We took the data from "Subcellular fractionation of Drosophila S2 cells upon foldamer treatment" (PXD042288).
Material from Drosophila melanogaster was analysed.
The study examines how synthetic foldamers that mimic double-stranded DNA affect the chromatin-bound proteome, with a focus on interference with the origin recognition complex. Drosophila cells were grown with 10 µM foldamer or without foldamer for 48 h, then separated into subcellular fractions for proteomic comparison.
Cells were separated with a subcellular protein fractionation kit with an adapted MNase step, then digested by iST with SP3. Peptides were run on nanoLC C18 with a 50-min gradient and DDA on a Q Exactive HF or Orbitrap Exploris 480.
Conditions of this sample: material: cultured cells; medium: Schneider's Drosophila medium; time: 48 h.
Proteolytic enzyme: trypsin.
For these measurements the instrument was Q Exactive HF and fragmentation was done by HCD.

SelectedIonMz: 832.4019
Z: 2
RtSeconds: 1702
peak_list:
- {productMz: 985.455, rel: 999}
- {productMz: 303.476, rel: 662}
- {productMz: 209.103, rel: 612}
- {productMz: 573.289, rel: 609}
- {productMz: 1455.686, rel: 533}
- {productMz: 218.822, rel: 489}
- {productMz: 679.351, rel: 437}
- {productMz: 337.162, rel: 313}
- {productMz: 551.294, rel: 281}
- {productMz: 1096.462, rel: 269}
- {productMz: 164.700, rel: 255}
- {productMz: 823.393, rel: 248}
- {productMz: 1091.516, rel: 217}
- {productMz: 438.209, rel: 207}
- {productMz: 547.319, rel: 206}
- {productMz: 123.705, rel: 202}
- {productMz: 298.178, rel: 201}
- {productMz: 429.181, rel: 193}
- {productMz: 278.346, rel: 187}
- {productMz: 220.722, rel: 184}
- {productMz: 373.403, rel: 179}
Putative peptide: HAGATLQPEGEPEAEK
Confidence: 90%
Mods: none; Mass error: +2.6 ppm; Intensity explained: 60%; Cleavages seen: 6 of 15; Observed mass: 1662.789 Da
Peak assignments: 573.289 -> y5, 985.455 -> y9, 1455.686 -> y14, 209.103 -> b2, 337.162 -> b4, 438.209 -> b5, 551.294 -> b6, 679.351 -> b7, 1091.516 -> b11, 823.393 -> precursor-H2O++